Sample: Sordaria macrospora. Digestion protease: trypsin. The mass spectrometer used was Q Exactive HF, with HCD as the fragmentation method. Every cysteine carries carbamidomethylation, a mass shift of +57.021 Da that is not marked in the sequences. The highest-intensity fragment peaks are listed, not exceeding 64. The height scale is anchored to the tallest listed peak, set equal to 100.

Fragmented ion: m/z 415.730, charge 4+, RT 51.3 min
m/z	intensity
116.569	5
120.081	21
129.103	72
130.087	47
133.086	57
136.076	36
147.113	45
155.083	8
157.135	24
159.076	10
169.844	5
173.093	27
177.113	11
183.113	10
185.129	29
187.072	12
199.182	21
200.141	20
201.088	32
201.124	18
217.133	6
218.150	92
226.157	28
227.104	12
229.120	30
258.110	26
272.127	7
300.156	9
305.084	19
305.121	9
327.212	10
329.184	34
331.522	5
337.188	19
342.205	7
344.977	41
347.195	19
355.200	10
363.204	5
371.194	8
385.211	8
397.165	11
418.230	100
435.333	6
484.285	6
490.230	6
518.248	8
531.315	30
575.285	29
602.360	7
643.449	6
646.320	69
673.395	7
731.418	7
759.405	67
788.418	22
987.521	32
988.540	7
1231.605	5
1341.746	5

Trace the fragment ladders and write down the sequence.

Precursor m/z = 415.730, charge = 4+, neutral mass = 1658.891 Da.

For the y series, read from the C-terminus and start from water plus a proton (19.018):
y1 147.113: +128.095 = K
y2 218.150: +71.037 = A
y3 347.195: +129.045 = E
y4 418.230: +71.035 = A
y5 531.315: +113.085 = L/I
y6 602.360: +71.045 = A
y7 673.395: +71.035 = A
y8 788.418: +115.023 = D
From the end of the y ladder to the whole peptide (MH+): 871.48 = unidentified residues

b series, reading in from the N-terminus, initial value a proton (1.007):
b2 226.157: +225.150 = a gap consistent with K + P
b3 355.200: +129.043 = E
b5 575.285: +220.085 = a gap consistent with G + Y
b6 646.320: +71.035 = A
b7 759.405: +113.085 = L/I
b9 987.521: +228.116 = a gap consistent with D + L/I, or E + V

Joining the ladders at b 759.405 and y 788.418: 113.08 = L/I

Partial sequence: (225.150 Da)E(220.085 Da)ALLDAALAEAK. Any L could be I.

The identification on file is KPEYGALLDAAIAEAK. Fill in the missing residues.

KP weighs 225.148, for the gap of 225.150.
YG weighs 220.085, for the gap of 220.085.
Its calculated mass is 1658.888 Da, and the precursor gives 1658.891.

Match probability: 0.99
Ion assignments: 129.10 y1-H2O, 130.09 y1-NH3, 136.08 Imm-Y, 147.11 y1, 157.14 internal AL-CO, 159.08 internal DA-CO, 173.09 internal AE-CO, 185.13 internal AL, 187.07 internal DA, 200.14 y2-H2O, 201.09 internal AE, 201.12 y2-NH3, 218.15 y2, 226.16 b2, 227.10 internal PE, 229.12 internal LD, 258.11 internal DAA, 272.13 internal AEA, 300.16 internal LDA, 329.18 y3-H2O, 337.19 b3-H2O, 342.21 internal LLD, 347.20 y3, 355.20 b3, 371.19 internal LDAA, 385.21 internal AIAE, 418.23 y4, 531.32 y5, 575.29 b5, 602.36 y6, 646.32 b6, 673.40 y7, 759.41 b7, 788.42 y8, 987.52 b9